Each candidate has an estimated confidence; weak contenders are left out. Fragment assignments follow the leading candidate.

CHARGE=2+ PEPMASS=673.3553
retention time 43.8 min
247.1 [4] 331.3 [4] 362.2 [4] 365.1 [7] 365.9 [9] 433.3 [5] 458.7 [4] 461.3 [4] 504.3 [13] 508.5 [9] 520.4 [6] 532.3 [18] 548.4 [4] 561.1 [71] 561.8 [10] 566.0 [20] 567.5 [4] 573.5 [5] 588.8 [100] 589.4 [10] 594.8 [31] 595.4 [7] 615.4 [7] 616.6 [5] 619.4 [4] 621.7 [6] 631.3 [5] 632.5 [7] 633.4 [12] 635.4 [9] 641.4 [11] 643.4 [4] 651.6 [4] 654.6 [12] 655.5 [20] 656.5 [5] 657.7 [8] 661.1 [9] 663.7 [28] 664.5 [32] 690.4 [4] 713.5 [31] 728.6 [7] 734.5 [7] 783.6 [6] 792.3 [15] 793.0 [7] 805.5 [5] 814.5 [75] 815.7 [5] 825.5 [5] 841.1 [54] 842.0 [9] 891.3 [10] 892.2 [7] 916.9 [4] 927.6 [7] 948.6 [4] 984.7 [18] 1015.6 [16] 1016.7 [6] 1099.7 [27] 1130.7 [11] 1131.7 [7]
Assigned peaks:
  331.3 y3
  713.5 y7
  814.5 y8
  927.6 y9
  984.7 y10
  1099.7 y11
  247.1 b2
  362.2 b3
  532.3 b5
  633.4 b6
  1015.6 b10
  615.4 b6-H2O
  504.3 a5
  664.5 prec-H2O++
  815.7 y8 iso1
  1016.7 b10 iso1
Possible peptides:
  M[Oxidation]VDGITPDAVLAK [0.99]
Molecular formula: C58H100N14O20S
Theoretical neutral mass: 1344.6959 Da
Error: +0.1 ppm
Bond coverage: 6 of 12
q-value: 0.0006
Neutral mass: 1344.696 Da
Order taken from the database: M1-V2, P7-V10, L11-K13

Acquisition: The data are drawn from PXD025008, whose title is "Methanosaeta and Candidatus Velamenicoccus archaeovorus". Sample conditions: run type: fraction series; organism: Methanosaeta and Candidatus Velamenicoccus archaeovorus (enrichment culture); material: cells; medium: methanogenic medium with limonene as carbon source; fraction: gel slice 10. Digestion: trypsin. Instrument: LTQ Orbitrap Velos (fragmentation by CID). Fragments were measured at unit resolution, so match them within 0.5 m/z.